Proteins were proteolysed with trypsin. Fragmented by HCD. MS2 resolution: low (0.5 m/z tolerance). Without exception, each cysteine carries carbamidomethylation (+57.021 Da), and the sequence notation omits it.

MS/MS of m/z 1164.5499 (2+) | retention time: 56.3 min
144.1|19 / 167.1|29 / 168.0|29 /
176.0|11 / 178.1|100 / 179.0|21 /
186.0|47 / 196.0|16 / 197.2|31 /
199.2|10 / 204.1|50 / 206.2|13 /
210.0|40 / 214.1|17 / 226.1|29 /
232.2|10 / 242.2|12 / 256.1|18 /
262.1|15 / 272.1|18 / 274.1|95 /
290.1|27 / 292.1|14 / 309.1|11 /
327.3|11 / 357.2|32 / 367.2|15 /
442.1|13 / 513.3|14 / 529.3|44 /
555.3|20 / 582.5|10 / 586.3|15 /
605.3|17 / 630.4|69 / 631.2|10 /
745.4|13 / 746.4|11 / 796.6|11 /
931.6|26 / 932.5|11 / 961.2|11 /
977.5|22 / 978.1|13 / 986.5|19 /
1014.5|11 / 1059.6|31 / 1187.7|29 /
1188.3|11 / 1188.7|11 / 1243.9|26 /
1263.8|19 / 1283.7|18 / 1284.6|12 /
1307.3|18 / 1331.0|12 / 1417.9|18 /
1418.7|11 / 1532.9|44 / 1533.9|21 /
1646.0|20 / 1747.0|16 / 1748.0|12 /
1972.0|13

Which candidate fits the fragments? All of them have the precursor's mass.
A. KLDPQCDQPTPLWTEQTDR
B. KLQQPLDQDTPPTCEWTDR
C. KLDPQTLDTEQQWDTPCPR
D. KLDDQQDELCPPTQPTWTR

(C)
b and y ion matches: 7 for A, 2 for B, 17 for C and 5 for D.

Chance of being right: 0.99
Fragment assignments: {"630.4": "y5", "1532.9": "y12", "529.3": "y4", "357.2": "b3", "1059.6": "y8", "1187.7": "y9", "931.6": "y7", "1533.9": "y12 M+1", "1646.0": "y13", "986.5": "y16²⁺", "1417.9": "y11", "272.1": "y2", "1747.0": "y14", "1972.0": "y16", "745.4": "y6", "242.2": "b2", "1748.0": "y14 M+1", "1418.7": "y11 M+1", "932.5": "y7 M+1", "796.6": "b7", "582.5": "b5", "631.2": "y5 M+1"}